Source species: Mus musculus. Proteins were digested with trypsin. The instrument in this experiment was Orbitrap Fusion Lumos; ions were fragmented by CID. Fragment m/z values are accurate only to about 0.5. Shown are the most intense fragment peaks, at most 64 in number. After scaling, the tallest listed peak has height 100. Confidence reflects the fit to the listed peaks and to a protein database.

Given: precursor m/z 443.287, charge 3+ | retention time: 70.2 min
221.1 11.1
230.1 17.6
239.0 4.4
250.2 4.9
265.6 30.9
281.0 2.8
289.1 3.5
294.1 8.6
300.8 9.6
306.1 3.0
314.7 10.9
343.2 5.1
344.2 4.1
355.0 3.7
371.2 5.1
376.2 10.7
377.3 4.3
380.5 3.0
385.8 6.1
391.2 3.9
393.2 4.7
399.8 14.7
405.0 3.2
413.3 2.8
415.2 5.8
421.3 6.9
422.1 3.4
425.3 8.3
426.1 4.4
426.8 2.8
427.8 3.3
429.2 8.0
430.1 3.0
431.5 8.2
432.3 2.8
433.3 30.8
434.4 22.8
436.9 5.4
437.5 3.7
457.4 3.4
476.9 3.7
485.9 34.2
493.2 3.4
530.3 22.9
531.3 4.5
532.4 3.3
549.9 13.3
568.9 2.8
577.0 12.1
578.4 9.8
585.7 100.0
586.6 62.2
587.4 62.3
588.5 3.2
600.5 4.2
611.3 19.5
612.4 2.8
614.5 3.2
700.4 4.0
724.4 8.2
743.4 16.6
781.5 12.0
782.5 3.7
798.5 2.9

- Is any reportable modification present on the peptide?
  Modified: yes (a TMT 6/10/11-plex tag on the N-terminus and a TMT 6/10/11-plex tag on K8).

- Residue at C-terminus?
  Lysine, symbol K.

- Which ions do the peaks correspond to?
  y4 587.4
y3++ 265.6
y2 433.3
y3 530.3
b3-NH3 611.3
b5++ 399.8
b3++ 314.7
y1 376.2
y4++ 294.1
b1 343.2
y3 M+1 531.3
y5 700.4
y4 M+1 588.5
b5 798.5
b3-NH3 M+1 612.4

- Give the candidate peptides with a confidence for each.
  (tmt)-LRELGPGK(tmt) (very high)

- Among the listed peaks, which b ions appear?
  b1, b3 and b5.

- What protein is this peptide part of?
  Agrin (Agrn, A2ASQ1), residues 1075 to 1082.